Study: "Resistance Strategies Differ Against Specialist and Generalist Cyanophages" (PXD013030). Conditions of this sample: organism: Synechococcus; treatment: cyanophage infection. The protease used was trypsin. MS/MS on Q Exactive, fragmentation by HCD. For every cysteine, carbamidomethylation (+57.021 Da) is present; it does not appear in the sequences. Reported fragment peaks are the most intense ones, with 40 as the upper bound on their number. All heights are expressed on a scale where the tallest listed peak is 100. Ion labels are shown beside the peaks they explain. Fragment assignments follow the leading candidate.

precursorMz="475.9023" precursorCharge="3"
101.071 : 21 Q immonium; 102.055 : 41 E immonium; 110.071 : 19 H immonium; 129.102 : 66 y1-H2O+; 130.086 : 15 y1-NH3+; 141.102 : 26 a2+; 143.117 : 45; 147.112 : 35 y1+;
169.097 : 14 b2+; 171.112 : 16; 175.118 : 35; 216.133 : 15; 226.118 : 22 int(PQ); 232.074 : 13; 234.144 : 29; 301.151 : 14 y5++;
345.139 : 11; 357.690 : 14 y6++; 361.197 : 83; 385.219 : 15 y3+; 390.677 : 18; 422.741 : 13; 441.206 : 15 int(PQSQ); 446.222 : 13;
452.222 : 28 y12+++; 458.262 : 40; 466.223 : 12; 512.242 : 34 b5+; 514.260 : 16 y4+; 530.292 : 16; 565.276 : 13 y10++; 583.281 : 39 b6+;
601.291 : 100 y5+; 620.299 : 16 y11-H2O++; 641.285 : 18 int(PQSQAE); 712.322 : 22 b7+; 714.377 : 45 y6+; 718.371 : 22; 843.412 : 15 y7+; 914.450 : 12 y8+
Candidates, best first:
1. APQSQAEISEHTK	firm
Modifications: none
Elemental formula: C59H96N18O23
Explained intensity: 64%
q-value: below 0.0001
Stretches of unproven order: S4-Q5, H11-T12